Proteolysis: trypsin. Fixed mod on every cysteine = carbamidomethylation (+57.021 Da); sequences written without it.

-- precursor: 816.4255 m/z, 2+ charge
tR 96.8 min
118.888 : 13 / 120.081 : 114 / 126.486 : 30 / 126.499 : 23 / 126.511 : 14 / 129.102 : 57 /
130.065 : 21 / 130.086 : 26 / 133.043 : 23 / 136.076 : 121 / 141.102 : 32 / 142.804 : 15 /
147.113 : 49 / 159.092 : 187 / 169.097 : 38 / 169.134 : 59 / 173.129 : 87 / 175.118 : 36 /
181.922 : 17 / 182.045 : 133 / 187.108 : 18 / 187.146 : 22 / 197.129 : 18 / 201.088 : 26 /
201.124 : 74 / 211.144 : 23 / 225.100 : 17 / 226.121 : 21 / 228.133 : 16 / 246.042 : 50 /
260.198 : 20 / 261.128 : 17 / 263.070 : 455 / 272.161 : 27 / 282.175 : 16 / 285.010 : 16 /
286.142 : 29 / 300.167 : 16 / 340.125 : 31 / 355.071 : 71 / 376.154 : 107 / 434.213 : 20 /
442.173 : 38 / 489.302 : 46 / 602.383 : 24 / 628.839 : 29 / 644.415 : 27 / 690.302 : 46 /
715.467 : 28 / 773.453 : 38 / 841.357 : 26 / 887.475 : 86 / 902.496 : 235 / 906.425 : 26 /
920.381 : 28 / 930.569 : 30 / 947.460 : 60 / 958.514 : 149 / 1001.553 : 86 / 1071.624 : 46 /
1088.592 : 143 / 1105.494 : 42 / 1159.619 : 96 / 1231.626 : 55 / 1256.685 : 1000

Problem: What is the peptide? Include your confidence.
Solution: DM[+15.9949]LPASVEEALTALR (strong)

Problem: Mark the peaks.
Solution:
141.102  int PA-CO
169.097  int PA
175.118  y1
187.108  int SV
201.088  int EA
211.144  int LP
261.128  int M[+15.9949]L
263.070  b2
376.154  b3
628.839  y12^2
644.415  y6
773.453  y7
902.496  y8
1001.553  y9
1088.592  y10
1159.619  y11
1256.685  y12

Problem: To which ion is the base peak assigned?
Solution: m/z 1256.685 is due to y12, that is, the last 12 residues (PASVEEALTALR), charge 1+.

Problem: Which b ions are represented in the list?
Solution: b2 and b3.